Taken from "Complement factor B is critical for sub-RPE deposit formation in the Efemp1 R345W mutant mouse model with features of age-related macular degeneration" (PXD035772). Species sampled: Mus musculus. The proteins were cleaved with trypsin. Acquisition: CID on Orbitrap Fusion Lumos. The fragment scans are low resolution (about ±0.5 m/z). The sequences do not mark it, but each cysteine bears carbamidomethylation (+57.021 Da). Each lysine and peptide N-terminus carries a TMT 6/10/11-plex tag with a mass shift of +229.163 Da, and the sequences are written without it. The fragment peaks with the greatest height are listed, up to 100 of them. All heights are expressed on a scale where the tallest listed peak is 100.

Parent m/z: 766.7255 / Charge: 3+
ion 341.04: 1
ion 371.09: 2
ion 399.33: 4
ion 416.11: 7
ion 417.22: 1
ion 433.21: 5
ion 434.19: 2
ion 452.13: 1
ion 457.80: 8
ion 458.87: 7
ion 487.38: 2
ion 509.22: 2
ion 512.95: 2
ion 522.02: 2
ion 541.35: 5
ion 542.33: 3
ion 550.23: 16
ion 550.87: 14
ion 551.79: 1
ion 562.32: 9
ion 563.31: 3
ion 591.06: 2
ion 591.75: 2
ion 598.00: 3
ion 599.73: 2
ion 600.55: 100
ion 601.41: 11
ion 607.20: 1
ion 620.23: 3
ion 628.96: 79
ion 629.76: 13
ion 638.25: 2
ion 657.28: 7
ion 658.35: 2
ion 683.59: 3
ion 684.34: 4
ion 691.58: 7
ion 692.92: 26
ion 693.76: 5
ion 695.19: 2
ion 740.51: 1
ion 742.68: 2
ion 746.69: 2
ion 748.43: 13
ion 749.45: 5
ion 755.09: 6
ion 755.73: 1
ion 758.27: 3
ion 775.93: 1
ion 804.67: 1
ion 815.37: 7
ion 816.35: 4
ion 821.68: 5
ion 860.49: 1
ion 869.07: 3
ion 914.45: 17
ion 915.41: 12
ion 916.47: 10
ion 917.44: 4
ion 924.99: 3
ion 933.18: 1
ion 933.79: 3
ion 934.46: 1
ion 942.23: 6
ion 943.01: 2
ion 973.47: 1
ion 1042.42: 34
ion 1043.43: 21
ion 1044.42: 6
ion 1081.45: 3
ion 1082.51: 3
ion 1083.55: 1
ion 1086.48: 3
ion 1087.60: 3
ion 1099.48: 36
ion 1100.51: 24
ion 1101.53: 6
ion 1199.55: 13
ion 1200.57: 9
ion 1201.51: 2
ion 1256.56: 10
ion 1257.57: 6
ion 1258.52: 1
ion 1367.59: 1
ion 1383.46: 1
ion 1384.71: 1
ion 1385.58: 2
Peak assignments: y2+ (433.21) | y3+ (562.32) | y5+ (748.43) | y7+ (916.47) | y9+ (1086.48) | y10+ (1199.55) | y10++ (600.55) | y11+ (1256.56) | y11++ (628.96) | y12++ (692.92) | b2+ (416.11) | b5+ (657.28) | b6+ (758.27) | b7+ (815.37) | b8+ (914.45) | b9+ (1042.42) | b10+ (1099.48) | b10++ (550.23) | b17++ (869.07) | b10-H2O+ (1081.45) | b10-NH3+ (1082.51) | b10-H2O++ (541.35) | b2+ isotope (417.22) | y2+ isotope (434.19) | y3+ isotope (563.31) | b5+ isotope (658.35) | y5+ isotope (749.45) | b7+ isotope (816.35) | b8+ isotope (915.41) | y7+ isotope (917.44) | b9+ isotope (1043.43) | b10-NH3+ isotope (1083.55) | b10+ isotope (1100.51) | y10+ isotope (1200.57) | y11+ isotope (1257.57)
Match: GEP(ox)GATGVQGP(ox)P(ox)GPAGEEGK (favoured)
Neutral mass: 2297.155 Da